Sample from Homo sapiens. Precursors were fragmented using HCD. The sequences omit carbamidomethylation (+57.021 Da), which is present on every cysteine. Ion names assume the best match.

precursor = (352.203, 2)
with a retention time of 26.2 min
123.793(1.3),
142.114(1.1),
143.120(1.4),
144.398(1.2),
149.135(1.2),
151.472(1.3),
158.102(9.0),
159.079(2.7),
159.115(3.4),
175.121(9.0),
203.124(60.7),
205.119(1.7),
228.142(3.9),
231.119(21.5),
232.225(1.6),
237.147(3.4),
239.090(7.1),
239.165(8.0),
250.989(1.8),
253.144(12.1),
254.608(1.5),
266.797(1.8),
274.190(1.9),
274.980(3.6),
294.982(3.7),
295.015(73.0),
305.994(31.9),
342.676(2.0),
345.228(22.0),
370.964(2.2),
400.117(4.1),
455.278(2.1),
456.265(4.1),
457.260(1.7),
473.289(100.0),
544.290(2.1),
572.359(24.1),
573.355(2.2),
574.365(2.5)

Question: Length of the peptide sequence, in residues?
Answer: The peptide is 6 residues long.

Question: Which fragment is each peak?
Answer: 473.289 y4 | 203.124 a2 | 572.359 y5 | 345.228 y3 | 231.119 b2 | 175.121 y1 | 456.265 y4-NH3 | 237.147 y4^2 | 455.278 y4-H2O | 274.190 y2

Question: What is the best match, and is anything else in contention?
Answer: {"MVQAVR": "very strong"}

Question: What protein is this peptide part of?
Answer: Cytosolic 10-formyltetrahydrofolate dehydrogenase (ALDH1L1, O75891), residues 176 to 181; number of other genes with the same peptide: 1.

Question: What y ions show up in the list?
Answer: y1, y2, y3, y4 and y5.

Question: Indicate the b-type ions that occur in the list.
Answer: b2.